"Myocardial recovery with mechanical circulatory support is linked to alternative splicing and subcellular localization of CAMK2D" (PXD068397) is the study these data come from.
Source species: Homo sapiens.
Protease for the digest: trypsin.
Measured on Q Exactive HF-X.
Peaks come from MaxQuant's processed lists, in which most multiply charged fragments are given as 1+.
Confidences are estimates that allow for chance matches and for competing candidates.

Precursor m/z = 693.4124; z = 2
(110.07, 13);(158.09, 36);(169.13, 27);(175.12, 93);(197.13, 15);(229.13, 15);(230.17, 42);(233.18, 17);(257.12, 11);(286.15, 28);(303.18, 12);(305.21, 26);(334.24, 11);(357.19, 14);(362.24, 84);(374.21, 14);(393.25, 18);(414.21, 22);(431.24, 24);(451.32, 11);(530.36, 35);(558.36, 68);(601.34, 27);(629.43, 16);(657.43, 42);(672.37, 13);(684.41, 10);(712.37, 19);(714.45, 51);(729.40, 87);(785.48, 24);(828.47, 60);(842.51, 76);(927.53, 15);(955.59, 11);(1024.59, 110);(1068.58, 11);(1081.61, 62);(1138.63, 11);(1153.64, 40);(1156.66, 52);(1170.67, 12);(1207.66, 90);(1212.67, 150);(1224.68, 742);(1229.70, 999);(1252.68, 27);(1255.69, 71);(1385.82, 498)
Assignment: (tmtpro)-GPVVGAGLGAGAR (prob. 99%)
Chemical formula: C54[13C]7H105N17[15N]2O17; Precursor error: -0.6 ppm; Intensity explained: 39%; Backbone bonds with an ion: 11 of 12; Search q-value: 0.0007; Protein: Fat storage-inducing transmembrane protein 1 (FITM1, A5D6W6)
Interpreted peaks: 158.09 y1-NH3, 175.12 y1, 229.13 y2-NH3, 257.12 GAGA internal, 286.15 y3-NH3, 303.18 y3, 305.21 intact tag, 334.24 a1, 357.19 y4-NH3, 362.24 b1, 374.21 y4, 414.21 y5-NH3, 431.24 y5, 530.36 a3, 558.36 b3, 601.34 y7, 629.43 a4, 657.43 b4, 672.37 y8, 684.41 p-H2O 2+, 712.37 y9-NH3, 714.45 b5, 729.40 y9, 785.48 b6, 828.47 y10, 842.51 b7, 927.53 y11, 955.59 b8, 1024.59 y12, 1385.82 p